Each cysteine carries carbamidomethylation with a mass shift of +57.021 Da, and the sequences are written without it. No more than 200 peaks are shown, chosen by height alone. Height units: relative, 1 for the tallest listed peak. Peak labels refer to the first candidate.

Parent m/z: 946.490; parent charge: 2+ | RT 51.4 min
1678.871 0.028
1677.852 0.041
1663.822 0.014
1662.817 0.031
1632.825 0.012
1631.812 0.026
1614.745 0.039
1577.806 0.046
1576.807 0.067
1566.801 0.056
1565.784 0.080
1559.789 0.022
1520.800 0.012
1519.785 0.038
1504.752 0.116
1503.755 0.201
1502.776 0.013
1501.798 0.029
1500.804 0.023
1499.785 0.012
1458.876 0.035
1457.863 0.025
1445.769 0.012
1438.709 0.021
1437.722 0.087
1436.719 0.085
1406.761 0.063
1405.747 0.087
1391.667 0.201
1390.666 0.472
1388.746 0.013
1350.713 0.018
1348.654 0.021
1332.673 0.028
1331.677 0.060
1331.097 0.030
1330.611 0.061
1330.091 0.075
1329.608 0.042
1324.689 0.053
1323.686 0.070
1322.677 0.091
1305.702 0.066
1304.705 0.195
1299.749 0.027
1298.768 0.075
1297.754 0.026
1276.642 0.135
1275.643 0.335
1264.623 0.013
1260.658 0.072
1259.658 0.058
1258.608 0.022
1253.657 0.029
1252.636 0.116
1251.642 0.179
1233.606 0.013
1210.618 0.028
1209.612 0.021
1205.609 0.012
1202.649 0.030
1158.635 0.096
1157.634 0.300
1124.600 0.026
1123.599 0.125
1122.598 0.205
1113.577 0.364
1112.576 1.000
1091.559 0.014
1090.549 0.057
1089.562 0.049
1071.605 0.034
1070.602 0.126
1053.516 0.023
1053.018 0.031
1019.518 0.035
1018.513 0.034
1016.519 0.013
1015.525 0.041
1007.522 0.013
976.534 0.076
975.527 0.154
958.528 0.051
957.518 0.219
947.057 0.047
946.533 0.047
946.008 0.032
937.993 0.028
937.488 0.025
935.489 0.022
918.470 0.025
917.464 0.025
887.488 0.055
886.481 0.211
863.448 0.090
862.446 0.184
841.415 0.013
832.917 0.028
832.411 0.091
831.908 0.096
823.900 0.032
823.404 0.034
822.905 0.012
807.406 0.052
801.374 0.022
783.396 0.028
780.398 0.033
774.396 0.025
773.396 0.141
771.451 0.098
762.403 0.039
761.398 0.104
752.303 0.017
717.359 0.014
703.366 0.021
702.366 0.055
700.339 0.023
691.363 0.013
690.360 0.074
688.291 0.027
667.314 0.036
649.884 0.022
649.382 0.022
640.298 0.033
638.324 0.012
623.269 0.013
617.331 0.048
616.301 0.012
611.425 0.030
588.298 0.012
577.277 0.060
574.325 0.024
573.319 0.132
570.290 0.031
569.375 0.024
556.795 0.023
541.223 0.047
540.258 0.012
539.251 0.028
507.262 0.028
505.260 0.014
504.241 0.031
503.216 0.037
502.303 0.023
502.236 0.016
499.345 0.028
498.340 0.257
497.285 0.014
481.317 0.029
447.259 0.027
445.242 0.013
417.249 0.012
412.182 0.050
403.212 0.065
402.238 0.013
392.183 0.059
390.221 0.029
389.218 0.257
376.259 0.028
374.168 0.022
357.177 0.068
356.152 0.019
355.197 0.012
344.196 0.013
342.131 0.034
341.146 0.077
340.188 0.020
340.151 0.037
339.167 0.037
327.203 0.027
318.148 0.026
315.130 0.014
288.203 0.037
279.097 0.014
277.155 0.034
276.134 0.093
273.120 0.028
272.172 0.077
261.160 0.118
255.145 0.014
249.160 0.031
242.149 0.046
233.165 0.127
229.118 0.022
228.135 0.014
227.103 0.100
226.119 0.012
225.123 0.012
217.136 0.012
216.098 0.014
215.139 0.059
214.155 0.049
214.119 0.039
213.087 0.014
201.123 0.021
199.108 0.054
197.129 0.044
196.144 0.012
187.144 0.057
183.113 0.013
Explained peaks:
y2 +PR 272.172
y3 +M 403.212
y5 +GI 573.319
y6 +E 702.366
y7 +A 773.396
y8 +I 886.481
y9 +E 1015.525
y10 +P 1112.576
y10++ 556.795
y11 +Y 1275.643
y11++ 638.324
y12 +D 1390.666
y13 +I 1503.755
y14 +Q 1631.812
b2 +LF 261.160
b3 +Q 389.218
b4 +I 502.303
b5 +D 617.331
b6 +Y 780.398
y2-NH3 255.145
y11-NH3 1258.608
y14-H2O++ 807.406
a2 233.165
precursor-H2O++ 937.488
int PEI 340.188
int QID 357.177
int IDY 392.183
b3 13C 390.221
y5 13C 574.325
y6 13C 703.366
y7 13C 774.396
y8 13C 887.488
precursor-H2O++ 13C 937.993
y10 13C 1113.577
y11 13C 1276.642
y12 13C 1391.667
y13 13C 1504.752
y14 13C 1632.825
ID: LFQIDYPEIAEGIMPR - 99%
Modifications: none; Molecular formula: C87H134N20O25S; Calculated mass: 1890.9550 Da; Bonds covered: 12 of 15

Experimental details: Sample: Homo sapiens. Sample details: run type: fraction series; material: cell lysate tryptic digest; method: 2D SCX-RP UHPLC-MS/MS, short gradients; fraction: SCX 20 mM salt step. Fragmentation by HCD.